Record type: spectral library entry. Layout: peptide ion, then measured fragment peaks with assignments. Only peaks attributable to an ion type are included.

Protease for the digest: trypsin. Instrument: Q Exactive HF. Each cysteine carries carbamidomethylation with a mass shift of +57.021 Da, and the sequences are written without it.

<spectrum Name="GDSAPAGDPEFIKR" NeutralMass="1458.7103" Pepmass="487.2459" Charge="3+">
<mz>102.0555 120.0812 141.1025 169.0975 173.0560 175.1193 200.1398 226.1190 227.1023 242.0777 260.0880 313.1154 341.1459 395.2352 563.3690 565.3047 789.4654 961.5118 1032.5466</mz>
<intensity>16 93 75 52 32 45 29 20 18 78 34 18 76 54 21 42 100 29 27</intensity>
<assignment>"E immonium" "F immonium" "internal-AP-CO" "internal-AP" "b2" "y1" "y3-NH3^2" "internal-PAG" "internal-PE" "b3-H2O" "b3" "b4-H2O" "internal-PAGD" "y6^2" "y4" "y10^2" "y6" "y8" "y9"</assignment>
</spectrum>
P(correct): 99%

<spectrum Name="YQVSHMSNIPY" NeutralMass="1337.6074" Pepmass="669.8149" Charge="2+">
<mz>101.0715 110.0719 136.0761 182.0817 225.0988 269.1057 279.1344 292.1298 356.1390 470.1806 597.2785 615.2896 746.3303 815.3442 833.3644 919.4104 929.3926 947.4059 1032.4927 1060.4910</mz>
<intensity>2 5 18 2 2 2 100 6 2 2 3 5 6 2 4 2 6 16 4 11</intensity>
<assignment>"Q immonium" "H immonium" "Y immonium" "y1" "internal-SH" "internal-HM" "y2" "b2" "internal-SHM" "internal-HMSN" "b5-H2O" "b5" "b6" "b7-H2O" "b7" "a8" "b8-H2O" "b8" "a9" "b9"</assignment>
</spectrum>
P(correct): 99%